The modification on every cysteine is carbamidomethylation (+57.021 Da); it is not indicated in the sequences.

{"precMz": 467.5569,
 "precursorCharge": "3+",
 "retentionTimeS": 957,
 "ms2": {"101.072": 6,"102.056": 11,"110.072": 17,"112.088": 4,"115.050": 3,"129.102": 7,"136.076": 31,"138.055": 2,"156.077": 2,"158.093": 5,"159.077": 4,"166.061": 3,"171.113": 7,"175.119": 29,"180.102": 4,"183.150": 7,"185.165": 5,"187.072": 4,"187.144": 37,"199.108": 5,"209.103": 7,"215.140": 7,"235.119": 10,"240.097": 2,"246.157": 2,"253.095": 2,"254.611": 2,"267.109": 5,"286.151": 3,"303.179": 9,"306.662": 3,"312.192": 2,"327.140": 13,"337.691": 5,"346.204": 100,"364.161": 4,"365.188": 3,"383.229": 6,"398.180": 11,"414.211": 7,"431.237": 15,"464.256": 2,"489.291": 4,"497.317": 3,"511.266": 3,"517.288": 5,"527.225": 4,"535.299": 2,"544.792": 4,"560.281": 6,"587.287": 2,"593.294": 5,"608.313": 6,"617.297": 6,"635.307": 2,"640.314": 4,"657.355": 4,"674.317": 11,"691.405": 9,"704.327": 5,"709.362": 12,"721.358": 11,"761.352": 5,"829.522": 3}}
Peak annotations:
175.12: y1
303.18: y2
431.24: y3
560.28: y4
617.30: y5
674.32: y6
761.35: y7
398.18: b3
527.23: b4
640.31: b5
158.09: y1-NH3
286.15: y2-NH3
414.21: y3-NH3
364.16: PHE internal
101.07: Q immonium
102.06: E immonium
110.07: H immonium
112.09: R-NH3 immonium
136.08: Y immonium
Interpretation: YPHELSGGEQQR [0.99]
PTMs: none
Calculated monoisotopic mass: 1399.6480 Da
Precursor mass error: +0.6 ppm
Explained intensity: 36%
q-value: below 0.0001
Protein match: ABC transporter related protein (Pden_4448, A1BAG8)
Residues: 157-168

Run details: The sample was prepared from Paracoccus denitrificans PD1222. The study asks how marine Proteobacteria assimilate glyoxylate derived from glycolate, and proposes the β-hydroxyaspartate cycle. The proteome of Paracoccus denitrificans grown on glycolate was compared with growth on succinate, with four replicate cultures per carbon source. Recorded for this sample: strain: PD1222; material: cells; time: mid-exponential phase; extract: SDS lysate, tryptic peptides (SP3). The proteins underwent trypsin digestion. Acquisition instrument: Q Exactive.